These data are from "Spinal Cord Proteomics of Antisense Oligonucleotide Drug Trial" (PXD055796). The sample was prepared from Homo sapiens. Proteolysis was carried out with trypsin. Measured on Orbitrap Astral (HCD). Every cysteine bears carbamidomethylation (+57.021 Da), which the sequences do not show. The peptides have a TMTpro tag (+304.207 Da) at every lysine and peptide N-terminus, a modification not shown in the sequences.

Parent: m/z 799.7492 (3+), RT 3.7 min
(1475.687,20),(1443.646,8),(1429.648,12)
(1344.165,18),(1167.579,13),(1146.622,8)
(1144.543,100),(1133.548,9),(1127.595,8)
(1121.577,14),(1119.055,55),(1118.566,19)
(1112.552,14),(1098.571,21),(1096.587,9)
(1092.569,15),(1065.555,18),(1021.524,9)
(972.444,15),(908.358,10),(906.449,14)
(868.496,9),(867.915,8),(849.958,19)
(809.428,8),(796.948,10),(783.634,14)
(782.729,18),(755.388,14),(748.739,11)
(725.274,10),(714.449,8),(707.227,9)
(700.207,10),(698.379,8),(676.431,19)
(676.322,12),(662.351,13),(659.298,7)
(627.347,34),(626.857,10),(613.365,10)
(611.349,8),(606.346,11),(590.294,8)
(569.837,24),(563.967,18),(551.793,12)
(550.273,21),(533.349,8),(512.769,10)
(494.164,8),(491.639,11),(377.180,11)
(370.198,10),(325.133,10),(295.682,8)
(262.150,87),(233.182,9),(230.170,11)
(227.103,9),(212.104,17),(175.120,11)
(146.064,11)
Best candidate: KGEGGTDPELEGELDSR (0.90)
Molecular formula: C88[13C]14H167N23[15N]4O38 | Theoretical neutral mass: 2396.2316 Da | Matched intensity: 30% | Backbone bonds with an ion: 7 of 16 | Protein's organism: Homo sapiens | Residues the ladder does not order: K1-T6, P8-L10, G12-L14
Peaks accounted for:
y1: 175.120
y2: 262.150
y3: 377.180
y6: 676.322
y10: 1144.543
b6++: 569.837
b7++: 627.347
b10++: 796.948
y6-NH3: 659.298